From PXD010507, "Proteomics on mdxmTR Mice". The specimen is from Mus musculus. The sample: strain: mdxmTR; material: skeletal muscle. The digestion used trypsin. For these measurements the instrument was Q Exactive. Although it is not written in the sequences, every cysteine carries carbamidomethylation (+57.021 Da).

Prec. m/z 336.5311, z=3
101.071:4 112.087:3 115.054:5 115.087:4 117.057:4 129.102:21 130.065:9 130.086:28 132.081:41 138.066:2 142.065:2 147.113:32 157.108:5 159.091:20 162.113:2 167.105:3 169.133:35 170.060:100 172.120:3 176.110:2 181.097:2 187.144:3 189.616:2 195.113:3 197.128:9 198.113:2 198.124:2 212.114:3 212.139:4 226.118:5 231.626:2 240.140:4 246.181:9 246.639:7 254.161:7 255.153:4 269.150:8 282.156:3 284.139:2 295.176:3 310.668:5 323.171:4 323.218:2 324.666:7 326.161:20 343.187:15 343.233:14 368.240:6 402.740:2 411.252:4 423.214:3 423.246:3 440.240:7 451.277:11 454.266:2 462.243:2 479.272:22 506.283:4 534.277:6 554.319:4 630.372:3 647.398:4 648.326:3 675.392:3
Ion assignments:
  101.071 immonium Q
  112.087 immonium R-NH3
  129.102 y1-H2O
  130.086 y1-NH3
  147.113 y1
  159.091 immonium W
  172.120 y3^2
  246.181 y2
  269.150 b4^2
  323.171 PPQ internal
  324.666 b5-NH3^2
  326.161 b2-NH3
  343.187 b2
  343.233 y3
  402.740 y7-NH3^2
  411.252 y7^2
  423.214 b3-NH3
  440.240 b3
  454.266 y4-NH3
  479.272 RPPQ internal
  648.326 b5-NH3
Assignment: WRPPQPVK
Reliability: high
Molecular formula: C48H74N14O10
Calculated mass: 1006.5712 Da
Mass error: +0.2 ppm
Intensity explained: 41%
Taxon: Mus musculus
Neutral mass: 1006.571 Da
Specificity: one end was not made by the enzyme